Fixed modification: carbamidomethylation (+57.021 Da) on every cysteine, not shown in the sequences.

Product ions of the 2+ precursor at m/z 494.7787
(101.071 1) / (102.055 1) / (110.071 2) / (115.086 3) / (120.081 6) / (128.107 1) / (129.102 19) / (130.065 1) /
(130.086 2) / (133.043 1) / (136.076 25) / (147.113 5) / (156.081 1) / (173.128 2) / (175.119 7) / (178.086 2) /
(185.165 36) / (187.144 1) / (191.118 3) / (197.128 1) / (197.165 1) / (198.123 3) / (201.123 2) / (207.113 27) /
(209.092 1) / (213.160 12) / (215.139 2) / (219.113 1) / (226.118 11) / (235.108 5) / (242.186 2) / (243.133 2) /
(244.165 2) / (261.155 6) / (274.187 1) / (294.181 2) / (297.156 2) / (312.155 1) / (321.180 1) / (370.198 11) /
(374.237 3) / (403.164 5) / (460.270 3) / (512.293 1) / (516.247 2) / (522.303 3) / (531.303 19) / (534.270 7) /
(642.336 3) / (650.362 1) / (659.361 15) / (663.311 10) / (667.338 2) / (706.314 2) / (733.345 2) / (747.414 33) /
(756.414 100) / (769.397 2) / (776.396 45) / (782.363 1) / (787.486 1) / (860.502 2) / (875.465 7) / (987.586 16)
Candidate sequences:
1) LVLECINK - high
Formula: C43H77N11O13S
Explained intensity: 32%
Cleavages seen: 7 of 7
Order not fixed by the main ion series: none
Ions assigned:
102.055  E immonium
129.102  y1-H2O
130.086  y1-NH3
133.043  C(cam) immonium
147.113  y1
185.165  a2
213.160  b2
261.155  y2
374.237  y3
403.164  internal-LEC
516.247  internal-LECI
534.270  y4
663.311  y5
776.396  y6
875.465  y7

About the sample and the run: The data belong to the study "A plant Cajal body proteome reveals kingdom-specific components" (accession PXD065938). Organism: Nicotiana benthamiana. The sample: material: leaf nuclear fractions and isolated Cajal bodies; extract: fluorescence-activated sorted nuclei and particles, crosslink reversed; method: label-free, Orbitrap Exploris 480, top20 HCD; pooled peak list. Digestion was done with trypsin. Note that fragments of known charge are reported as if singly charged.